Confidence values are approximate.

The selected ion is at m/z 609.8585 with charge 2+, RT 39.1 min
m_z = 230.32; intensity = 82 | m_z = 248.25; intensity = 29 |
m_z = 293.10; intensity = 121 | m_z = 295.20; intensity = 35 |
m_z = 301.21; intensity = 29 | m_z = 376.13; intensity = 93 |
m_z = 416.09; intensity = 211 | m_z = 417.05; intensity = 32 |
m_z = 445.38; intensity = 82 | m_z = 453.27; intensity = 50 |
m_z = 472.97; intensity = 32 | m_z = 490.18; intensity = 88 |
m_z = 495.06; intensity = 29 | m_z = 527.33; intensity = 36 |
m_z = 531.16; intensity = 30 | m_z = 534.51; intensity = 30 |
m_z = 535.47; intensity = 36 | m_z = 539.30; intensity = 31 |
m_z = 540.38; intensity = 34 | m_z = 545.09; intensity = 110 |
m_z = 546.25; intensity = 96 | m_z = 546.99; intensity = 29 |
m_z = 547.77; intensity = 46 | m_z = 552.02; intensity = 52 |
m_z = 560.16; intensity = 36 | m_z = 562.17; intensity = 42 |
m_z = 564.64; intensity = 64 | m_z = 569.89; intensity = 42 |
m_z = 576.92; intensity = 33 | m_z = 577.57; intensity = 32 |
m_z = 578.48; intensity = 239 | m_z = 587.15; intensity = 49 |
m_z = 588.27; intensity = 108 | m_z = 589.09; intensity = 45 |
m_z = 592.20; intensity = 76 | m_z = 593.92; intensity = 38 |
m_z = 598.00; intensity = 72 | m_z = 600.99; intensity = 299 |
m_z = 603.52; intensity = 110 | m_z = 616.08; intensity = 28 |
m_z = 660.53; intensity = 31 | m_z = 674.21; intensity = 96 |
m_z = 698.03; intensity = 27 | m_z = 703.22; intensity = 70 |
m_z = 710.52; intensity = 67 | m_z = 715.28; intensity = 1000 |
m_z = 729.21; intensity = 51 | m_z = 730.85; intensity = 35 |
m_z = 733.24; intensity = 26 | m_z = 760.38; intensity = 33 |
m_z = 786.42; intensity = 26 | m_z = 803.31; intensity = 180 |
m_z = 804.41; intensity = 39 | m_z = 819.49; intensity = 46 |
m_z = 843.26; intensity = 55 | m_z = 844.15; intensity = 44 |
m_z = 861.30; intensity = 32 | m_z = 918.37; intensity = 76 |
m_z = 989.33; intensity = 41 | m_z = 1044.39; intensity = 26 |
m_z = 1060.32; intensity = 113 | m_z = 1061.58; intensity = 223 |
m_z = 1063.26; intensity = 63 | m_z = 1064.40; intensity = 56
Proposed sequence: [TMT6plex]-ADEALNK[TMT6plex]
Confidence in the match: 99%
Molecular formula: C47[13C]8H93N11[15N]2O17
Bond coverage: 5 of 6
Protein's organism: Homo sapiens
Residues whose order the peaks leave open: A4-L5
Peak identities: 600.99 p-H2O^2; 416.09 b2; 803.31 y5; 545.09 b3; 674.21 y4; 376.13 y1; 490.18 y2; 918.37 y6; 843.26 b6; 729.21 b5; 804.41 y5+i; 417.05 b2+i; 301.21 b1; 786.42 y5-NH3

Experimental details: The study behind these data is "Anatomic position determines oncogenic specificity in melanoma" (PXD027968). Taxonomy: Homo sapiens. Sample details: strain: WM3918; material: melanoma cells; genotype: CRKL overexpression; extract: anti-V5 immunoprecipitation; multiplexed groups: V5-tagged CRKL bait (6 replicates) and untagged CRKL control (5 replicates). Peptides were generated by digestion with trypsin. Instrument = Orbitrap Fusion Lumos; fragmentation = CID. The fragment scans are low resolution (about ±0.5 m/z).